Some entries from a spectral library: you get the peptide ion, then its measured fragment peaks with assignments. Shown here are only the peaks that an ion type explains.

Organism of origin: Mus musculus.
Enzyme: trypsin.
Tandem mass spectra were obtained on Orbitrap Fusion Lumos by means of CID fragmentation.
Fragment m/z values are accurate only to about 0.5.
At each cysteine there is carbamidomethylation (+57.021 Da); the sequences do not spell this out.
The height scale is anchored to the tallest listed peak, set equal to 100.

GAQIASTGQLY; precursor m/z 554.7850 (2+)
182.09   3 <y1>
257.15   6 <b3>
295.17   5 <y2>
342.19   3 <a4>
370.23   17 <b4>
413.28   3 <a5>
424.28   8 <b5-NH3>
441.28   84 <b5>
442.28   13 <b5 M+1>
480.28   5 <y4>
510.19   4 <b6-H2O>
528.27   24 <b6>
529.34   6 <b6 M+1>
545.66   41 <p-H2O++>
581.30   27 <y5>
582.24   8 <y5 M+1>
611.35   3 <b7-H2O>
629.32   3 <b7>
668.34   100 <y6>
739.39   33 <y7>
740.43   10 <y7 M+1>
814.41   8 <b9>
815.38   3 <b9 M+1>
852.43   7 <y8>
927.52   17 <b10>
928.50   4 <b10 M+1>
Estimated confidence: firm, 99%

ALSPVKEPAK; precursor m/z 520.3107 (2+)
157.20   3 <a2>
185.17   6 <b2>
254.23   3 <b3-H2O>
272.17   8 <b3>
315.27   13 <y3>
384.91   37 <y7++>
419.30   12 <y8-H2O++>
428.42   100 <y8++>
444.31   3 <y4>
468.30   6 <b5>
511.40   48 <p-H2O++>
671.38   3 <y6>
707.46   5 <b7-H2O>
725.48   12 <b7>
726.49   3 <b7 M+1>
768.49   37 <y7>
769.49   11 <y7 M+1>
855.48   18 <y8>
856.56   6 <y8 M+1>
893.48   7 <b9>
894.53   3 <b9 M+1>
Estimated confidence: firm, 99%

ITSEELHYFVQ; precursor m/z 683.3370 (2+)
246.23   13 <y2>
556.28   6 <y4>
576.35   6 <y9++>
610.46   12 <b10++>
655.32   8 <b6-H2O>
656.25   3 <b6-H2O M+1>
674.58   47 <p-H2O++>
693.37   6 <y5>
806.36   5 <y6>
810.42   11 <b7>
811.53   3 <b7 M+1>
935.48   3 <y7>
973.52   6 <b8>
1120.54   49 <b9>
1121.55   18 <b9 M+1>
1151.52   10 <y9>
1152.50   5 <y9 M+1>
1219.61   100 <b10>
1220.62   38 <b10 M+1>
Estimated confidence: firm, 99%